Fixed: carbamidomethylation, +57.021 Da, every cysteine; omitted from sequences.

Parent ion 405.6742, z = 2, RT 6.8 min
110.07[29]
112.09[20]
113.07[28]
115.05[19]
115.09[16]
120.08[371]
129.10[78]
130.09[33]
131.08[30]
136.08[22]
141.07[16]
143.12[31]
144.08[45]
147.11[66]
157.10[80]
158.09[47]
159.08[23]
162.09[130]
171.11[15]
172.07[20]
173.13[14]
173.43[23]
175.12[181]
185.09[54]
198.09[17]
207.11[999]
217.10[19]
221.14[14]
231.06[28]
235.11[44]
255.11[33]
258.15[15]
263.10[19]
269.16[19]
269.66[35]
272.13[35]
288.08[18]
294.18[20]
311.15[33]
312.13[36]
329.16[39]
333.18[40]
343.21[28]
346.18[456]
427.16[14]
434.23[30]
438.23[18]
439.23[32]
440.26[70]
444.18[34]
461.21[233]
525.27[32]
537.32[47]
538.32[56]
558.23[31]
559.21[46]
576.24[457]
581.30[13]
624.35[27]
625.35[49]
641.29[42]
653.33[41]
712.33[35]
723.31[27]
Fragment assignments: y1 +R 175.12, y3 +GN 346.18, y4 +D 461.21, y5 +D 576.24, y6 +F 723.31, b2 +SF 235.11, y1-NH3 158.09, y2-NH3 272.13, y3-NH3 329.16, y4-NH3 444.18, y5-H2O 558.23, y5-NH3 559.21, b2-H2O 217.10, a2 207.11, internal GN 172.07, internal DD 231.06, internal FD 263.10, internal DDG 288.08, immonium R-NH3 112.09, immonium F 120.08
Peptide: SFDDGNR, very strong, 99%
Chemical formula: C32H47N11O14 | Calculated mass: 809.3304 Da | Explained intensity: 67% | Observed mass: 809.334 Da | Order not shown by the fragments: G5-N6

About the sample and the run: The sample was taken from Arabidopsis thaliana. The protease used was trypsin. Data were collected with HCD fragmentation on Q Exactive.